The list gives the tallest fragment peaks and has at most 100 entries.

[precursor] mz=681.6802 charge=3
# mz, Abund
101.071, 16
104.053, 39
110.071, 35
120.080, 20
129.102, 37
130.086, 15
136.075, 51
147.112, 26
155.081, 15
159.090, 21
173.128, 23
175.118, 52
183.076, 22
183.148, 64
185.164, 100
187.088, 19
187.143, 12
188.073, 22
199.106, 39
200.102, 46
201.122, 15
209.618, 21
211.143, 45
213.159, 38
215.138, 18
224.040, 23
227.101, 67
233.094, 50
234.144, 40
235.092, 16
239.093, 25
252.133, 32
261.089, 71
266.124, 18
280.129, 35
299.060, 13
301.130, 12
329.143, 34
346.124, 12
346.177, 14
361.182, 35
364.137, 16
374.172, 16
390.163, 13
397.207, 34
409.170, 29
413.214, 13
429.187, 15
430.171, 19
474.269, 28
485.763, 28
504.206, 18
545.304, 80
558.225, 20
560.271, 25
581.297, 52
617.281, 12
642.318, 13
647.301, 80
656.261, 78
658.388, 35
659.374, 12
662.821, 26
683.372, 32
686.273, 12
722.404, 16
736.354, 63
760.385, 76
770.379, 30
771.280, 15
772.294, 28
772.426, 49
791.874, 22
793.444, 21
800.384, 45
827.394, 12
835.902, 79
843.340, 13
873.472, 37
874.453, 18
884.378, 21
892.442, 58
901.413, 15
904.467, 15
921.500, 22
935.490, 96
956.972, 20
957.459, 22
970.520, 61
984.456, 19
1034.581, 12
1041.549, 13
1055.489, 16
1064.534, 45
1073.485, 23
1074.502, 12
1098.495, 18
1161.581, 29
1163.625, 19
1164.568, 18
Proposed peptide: LVEYHQMTAPLISYYSK [99%]
Mods: none | Calculated monoisotopic mass: 2042.0183 Da | Precursor error: +0.2 ppm | Cleavages seen: 13 of 16 | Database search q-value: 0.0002 | Observed mass: 2042.019 Da | Order taken from the database: L1-V2, E3-H5
Peak identities:
ion	m/z
a2	185.164
y5	647.301
y6	760.385
y8	970.520
Imm-Y	136.075
y2	234.144
y3 2+	199.106
Imm-M	104.053
b2	213.159
y7	873.472
y1-H2O	129.102
Imm-H	110.071
y3	397.207
b6	770.379
y8 2+	485.763
y1	147.112
y4	560.271
internal-EYHQ	558.225
internal-EYH	430.171
b8-H2O	984.456
Imm-Q	101.071
b9-H2O	1055.489
y1-NH3	130.086
internal-YHQ	429.187
b7	901.413
b5	642.318
y9	1041.549

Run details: Digest: trypsin. Measurements were performed with Q Exactive HF as the instrument.